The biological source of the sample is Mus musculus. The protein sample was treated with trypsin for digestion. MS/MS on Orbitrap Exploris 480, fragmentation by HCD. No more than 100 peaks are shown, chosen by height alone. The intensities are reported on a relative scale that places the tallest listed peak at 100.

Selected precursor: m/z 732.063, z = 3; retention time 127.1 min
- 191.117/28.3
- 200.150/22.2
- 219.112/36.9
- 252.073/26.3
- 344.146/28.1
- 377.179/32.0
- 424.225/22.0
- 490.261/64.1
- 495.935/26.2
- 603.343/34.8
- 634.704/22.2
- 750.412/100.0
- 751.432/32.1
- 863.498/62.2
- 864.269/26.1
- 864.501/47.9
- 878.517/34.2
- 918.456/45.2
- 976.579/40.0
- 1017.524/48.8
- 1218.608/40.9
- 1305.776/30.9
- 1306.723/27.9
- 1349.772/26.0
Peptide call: KFAEVEDVVNSILFLLSDR (prob. 0.90)
Mods: none
Calculated monoisotopic mass: 2193.1681 Da
Intensity explained: 67%
From protein: Carbonyl reductase [NADPH] 2 (Cbr2, P08074)
Protein positions: 208-226
Observed mass: 2193.167 Da
Stretches of unproven order: K1-V8, N10-S11, S17-R19
Fragment annotation: [(191.117, "internal-FA-CO"), (219.112, "internal-FA"), (344.146, "internal-VED"), (377.179, "y3"), (490.261, "y4"), (603.343, "y5"), (750.412, "y6"), (863.498, "y7"), (864.501, "y7 M+1"), (918.456, "b8"), (976.579, "y8"), (1017.524, "b9"), (1218.608, "b11")]